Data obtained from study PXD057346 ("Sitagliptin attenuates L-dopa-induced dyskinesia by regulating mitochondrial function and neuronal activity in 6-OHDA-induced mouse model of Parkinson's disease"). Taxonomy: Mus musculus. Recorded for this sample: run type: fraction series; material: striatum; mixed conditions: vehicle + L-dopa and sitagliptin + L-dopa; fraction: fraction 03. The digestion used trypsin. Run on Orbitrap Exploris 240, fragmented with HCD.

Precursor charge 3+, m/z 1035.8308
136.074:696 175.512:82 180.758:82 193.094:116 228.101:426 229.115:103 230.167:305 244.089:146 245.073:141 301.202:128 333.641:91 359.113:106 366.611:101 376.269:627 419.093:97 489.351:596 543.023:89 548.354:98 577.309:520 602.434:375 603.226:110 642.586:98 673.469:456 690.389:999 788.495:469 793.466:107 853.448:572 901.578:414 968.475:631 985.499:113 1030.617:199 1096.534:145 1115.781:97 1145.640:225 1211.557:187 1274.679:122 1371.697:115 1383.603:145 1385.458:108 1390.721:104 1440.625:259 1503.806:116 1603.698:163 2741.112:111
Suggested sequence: [TMT6plex]-AFELYDQDGN[Deamidated]GYIDEN[Deamidated]ELDALLK[TMT6plex]
P(correct): 0.98
Mods: a TMT 6/10/11-plex tag on the N-terminus, deamidation on N10, deamidation on N16 and a TMT 6/10/11-plex tag on K23
Chemical formula: C133[13C]8H211N27[15N]2O49
Precursor error: -13.3 ppm
Share of listed intensity explained: 80%
Bond coverage: 19 of 22
Protein: Calbindin (Calb1, P12658)
Protein's organism: Mus musculus
Precursor neutral mass: 3104.471 Da
Order not shown by the fragments: F2-E3, G9-N10, I13-D14
Assignments: imm(Y) = 136.074; int ID = 229.115; whole tag = 230.167; int DQ = 244.089; int DE = 245.073; b1 = 301.202; int DQD = 359.113; y1 = 376.269; y2 = 489.351; b3 = 577.309; y3 = 602.434; y4 = 673.469; b4 = 690.389; y5 = 788.495; b5 = 853.448; y6 = 901.578; b6 = 968.475; y7 = 1030.617; b7 = 1096.534; y8 = 1145.640; b8 = 1211.557; y9 = 1274.679; y10-18 = 1371.697; b10 = 1383.603; b11 = 1440.625; b12 = 1603.698